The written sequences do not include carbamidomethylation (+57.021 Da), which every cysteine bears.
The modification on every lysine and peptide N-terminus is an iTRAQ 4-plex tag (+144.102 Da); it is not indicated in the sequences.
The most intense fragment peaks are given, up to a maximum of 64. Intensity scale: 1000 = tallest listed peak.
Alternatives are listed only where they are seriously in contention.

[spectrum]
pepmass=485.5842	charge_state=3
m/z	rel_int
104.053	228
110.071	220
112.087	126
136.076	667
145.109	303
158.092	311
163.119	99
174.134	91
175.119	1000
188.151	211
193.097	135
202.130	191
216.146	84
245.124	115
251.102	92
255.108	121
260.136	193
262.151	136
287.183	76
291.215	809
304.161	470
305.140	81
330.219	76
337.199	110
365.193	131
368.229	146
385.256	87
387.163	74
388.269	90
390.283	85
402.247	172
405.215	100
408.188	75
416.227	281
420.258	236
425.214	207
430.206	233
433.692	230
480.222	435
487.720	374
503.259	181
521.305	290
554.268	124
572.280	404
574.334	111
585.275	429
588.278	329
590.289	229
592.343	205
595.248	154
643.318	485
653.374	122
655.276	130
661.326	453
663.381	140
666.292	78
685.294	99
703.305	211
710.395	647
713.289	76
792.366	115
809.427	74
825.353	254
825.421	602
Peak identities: 104.053 imm M, 145.109 intact tag, 188.151 a1, 216.146 b1, 287.183 b2, 291.215 y1, 402.247 y2-H2O, 416.227 b3, 420.258 y2, 503.259 b4, 521.305 y3, 572.280 b5-H2O, 574.334 y4-H2O, 590.289 b5, 592.343 y4, 643.318 b6-H2O, 661.326 b6, 663.381 y5, 792.366 b7
Rank 1: AAESSAMAATEK (99%)
Chemical formula: C54[13C]6H103N15[15N]2O22S
Theoretical neutral mass: 1453.7326 Da
Intensity explained: 34%
Backbone bonds with an ion: 11 of 11
Measured neutral mass: 1453.731 Da
Stretches of unproven order: none

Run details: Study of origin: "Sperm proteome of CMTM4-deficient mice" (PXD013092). Sample from Mus musculus. Conditions of this sample: material: sperm; itraq mix: Cmtm4 knockout and wild type. Protease: trypsin. The spectra were recorded on Q Exactive.